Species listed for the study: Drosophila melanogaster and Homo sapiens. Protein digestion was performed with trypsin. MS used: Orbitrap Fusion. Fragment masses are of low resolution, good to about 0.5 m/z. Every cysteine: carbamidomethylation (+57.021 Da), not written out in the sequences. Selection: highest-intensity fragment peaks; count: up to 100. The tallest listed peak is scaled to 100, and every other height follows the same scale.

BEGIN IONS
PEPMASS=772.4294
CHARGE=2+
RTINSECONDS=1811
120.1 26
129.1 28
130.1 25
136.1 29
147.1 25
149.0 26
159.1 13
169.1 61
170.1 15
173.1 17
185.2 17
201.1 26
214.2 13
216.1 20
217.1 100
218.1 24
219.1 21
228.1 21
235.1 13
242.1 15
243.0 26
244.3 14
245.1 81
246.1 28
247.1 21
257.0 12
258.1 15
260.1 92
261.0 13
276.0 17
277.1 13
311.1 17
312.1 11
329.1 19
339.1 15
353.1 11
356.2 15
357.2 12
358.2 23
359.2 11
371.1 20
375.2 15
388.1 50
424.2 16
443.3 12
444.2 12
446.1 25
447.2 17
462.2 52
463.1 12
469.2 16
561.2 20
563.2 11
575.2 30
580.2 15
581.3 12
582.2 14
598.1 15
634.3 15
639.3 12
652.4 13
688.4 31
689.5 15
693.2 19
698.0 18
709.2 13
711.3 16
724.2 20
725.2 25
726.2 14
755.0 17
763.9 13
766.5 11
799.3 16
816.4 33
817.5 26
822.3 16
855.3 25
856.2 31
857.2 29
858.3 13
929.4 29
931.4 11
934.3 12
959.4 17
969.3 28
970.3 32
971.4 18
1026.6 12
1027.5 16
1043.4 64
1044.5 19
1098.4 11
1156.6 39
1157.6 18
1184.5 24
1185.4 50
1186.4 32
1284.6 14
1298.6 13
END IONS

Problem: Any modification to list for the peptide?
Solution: No, none.

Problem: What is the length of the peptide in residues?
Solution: 13 residues in total.

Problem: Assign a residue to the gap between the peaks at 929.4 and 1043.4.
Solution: The gap amounts to 114.0; the matching residue is asparagine (N) at residue mass 114.0.

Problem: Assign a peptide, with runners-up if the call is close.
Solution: MQQLNIQLLSDLK
Probability: 0.99
Lower-ranked matches: none found

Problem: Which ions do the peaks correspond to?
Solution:
147.1 y1
243.0 b2-NH3 or y2-NH3
260.1 y2
375.2 y3
388.1 b3
462.2 y4
463.1 y4 isotope
575.2 y5
598.1 b5-NH3
688.4 y6
689.5 y6 isotope
816.4 y7
856.2 b7
929.4 y8
969.3 b8
1043.4 y9
1044.5 y9 isotope
1156.6 y10
1157.6 y10 isotope
1284.6 y11

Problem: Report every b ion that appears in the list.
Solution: b3, b7 and b8.